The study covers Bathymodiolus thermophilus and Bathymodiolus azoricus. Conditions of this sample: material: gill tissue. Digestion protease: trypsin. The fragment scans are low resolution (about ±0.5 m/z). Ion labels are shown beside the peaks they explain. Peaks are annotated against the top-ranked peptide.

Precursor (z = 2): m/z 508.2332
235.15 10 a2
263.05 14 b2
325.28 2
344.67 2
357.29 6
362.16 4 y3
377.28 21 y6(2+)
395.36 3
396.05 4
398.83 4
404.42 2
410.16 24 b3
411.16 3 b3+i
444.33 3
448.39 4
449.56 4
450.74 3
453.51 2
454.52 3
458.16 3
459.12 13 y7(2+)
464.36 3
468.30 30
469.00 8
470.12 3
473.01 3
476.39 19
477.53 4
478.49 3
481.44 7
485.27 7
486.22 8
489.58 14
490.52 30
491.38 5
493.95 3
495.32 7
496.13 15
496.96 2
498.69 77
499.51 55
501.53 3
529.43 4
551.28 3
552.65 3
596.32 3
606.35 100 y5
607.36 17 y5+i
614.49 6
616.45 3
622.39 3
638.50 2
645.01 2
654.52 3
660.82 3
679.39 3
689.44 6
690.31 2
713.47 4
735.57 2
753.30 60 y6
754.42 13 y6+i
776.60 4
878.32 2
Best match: VYM(ox)PM(ox)TNK (90%)
Calculated monoisotopic mass: 1014.4514 Da
Precursor error: +0.4 ppm
Intensity explained: 41%
Bond coverage: 4 of 7
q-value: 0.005
Measured neutral mass: 1014.452 Da